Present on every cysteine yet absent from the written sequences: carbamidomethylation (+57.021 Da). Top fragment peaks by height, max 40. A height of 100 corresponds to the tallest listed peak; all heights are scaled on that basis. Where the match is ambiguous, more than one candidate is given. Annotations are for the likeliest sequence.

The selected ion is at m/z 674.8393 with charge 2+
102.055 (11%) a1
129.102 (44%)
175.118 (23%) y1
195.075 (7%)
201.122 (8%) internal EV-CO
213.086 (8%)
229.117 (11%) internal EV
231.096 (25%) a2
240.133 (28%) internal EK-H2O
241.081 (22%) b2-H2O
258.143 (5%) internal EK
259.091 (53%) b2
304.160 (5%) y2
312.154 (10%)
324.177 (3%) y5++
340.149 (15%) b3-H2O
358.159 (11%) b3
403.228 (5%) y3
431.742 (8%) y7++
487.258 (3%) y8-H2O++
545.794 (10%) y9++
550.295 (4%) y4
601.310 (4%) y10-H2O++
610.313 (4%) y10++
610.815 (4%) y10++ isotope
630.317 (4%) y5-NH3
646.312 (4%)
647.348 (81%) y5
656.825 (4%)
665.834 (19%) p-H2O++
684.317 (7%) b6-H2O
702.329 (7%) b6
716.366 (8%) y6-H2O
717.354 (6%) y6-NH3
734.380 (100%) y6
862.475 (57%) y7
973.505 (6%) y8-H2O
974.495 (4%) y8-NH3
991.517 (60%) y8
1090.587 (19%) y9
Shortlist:
1. EEVEKSPFVER	99%
Chemical formula: C59H93N15O21 | Calculated mass: 1347.6670 Da | Bonds covered: 10 of 10 | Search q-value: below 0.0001 | Source protein: HSP90B (MEDL_30224, A0A8S3SEB5) | Precursor neutral mass: 1347.664 Da | Order not shown by the fragments: none

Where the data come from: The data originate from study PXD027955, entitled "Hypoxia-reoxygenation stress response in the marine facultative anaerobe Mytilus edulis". Species of origin: Mytilus edulis. Digestive gland mitochondria; Pro-Q Diamond phosphoprotein enrichment; short SDS-PAGE, in-gel reduction, alkylation, trypsin digestion, StageTip cleanup; nano-LC reversed phase ESI-MS/MS on Q Exactive Plus, label-free. Recorded for this sample: material: digestive gland mitochondria; extract: phosphoprotein enrichment; treatment: normoxic control. Digestion was done with trypsin.